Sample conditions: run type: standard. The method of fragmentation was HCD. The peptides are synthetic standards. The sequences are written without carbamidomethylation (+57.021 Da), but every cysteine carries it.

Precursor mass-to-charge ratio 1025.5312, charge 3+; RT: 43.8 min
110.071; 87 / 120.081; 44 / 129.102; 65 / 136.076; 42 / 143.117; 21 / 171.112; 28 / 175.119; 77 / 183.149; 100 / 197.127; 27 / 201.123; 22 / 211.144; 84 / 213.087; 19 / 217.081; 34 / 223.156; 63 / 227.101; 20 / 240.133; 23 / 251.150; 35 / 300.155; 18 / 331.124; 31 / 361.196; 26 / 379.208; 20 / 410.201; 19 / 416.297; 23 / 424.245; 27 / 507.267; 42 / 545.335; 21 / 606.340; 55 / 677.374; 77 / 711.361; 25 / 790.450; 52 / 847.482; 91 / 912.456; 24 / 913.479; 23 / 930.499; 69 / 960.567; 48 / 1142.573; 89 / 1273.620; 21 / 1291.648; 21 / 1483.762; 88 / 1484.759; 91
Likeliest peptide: HIQQVALGISENMAVPLMPDQQEEKLR (99%)
Modifications: none
Chemical formula: C132H220N38O42S2
Calculated monoisotopic mass: 3073.5689 Da
Matched intensity: 85%
Bond coverage: 16 of 26
Neutral mass: 3073.572 Da
Order not fixed by the main ion series: H1-I2, S10-M13, A14-V15, P16-L17, P19-D20, Q21-E23, K25-L26
Peak identities: 110.071 [immonium H] | 143.117 [int(VA-CO)] | 171.112 [int(VA)] | 175.119 [y1] | 183.149 [int(PL-CO)] | 197.127 [int(VP)] | 201.123 [int(IS)] | 211.144 [int(PL)] | 213.087 [int(PD)] | 217.081 [int(SE)] | 223.156 [a2] | 251.150 [b2] | 331.124 [int(SEN)] | 361.196 [b3-H2O] | 379.208 [b3] | 416.297 [y3] | 424.245 [b8^2+] | 507.267 [b4] | 545.335 [y4] | 606.340 [b5] | 677.374 [b6] | 711.361 [b13^2+] | 790.450 [b7] | 847.482 [b8] | 913.479 [y7-NH3] | 930.499 [y7] | 960.567 [b9] | 1142.573 [y9] | 1273.620 [y10] | 1483.762 [y12] | 1484.759 [y12 iso1]